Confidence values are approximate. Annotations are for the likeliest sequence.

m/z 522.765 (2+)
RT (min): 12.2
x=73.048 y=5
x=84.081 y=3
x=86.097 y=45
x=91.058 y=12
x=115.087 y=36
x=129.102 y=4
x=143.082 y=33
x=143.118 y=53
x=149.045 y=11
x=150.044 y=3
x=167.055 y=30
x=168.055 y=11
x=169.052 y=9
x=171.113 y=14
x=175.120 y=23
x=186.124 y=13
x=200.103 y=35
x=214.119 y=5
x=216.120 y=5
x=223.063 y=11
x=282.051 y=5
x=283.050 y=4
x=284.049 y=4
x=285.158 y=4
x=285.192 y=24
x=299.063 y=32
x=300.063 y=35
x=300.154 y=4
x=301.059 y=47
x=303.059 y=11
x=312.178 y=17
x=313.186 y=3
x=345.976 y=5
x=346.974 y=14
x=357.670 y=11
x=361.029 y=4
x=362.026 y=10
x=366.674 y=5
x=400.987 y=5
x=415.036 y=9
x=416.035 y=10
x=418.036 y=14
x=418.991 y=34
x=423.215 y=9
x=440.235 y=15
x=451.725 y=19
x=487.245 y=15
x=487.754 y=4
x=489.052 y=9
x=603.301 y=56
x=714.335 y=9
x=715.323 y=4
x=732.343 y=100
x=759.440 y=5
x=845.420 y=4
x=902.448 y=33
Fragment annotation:
y1 +R: 175.120
y2 +H: 312.178
y3 +Q: 440.235
y4 +Y: 603.301
y5 +E: 732.343
y5 2+: 366.674
y6 +I: 845.420
y6 2+: 423.215
y7 +G: 902.448
y7 2+: 451.725
y8 2+ +A: 487.245
b2 +AA: 143.082
b3 +G: 200.103
b4 +I: 313.186
y5-H2O: 714.335
y5-NH3: 715.323
y5-H2O 2+: 357.670
a2: 115.087
a4: 285.192
int GI-CO: 143.118
int GI: 171.113
int GIE: 300.154
imm L/I: 86.097
Possible peptides:
  AAGIEYQHR 0.99
Chemical formula: C45H69N15O14

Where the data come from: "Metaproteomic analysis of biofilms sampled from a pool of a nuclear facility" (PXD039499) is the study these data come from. Sample conditions: organism: biofilm bacterial community (Sphingomonas, Caulobacter, Acidovorax); material: biofilm scraped from pool wall; setting: storage pool for radioactive materials in a nuclear facility. For digestion, trypsin was used. The measurements were made on Q Exactive HF.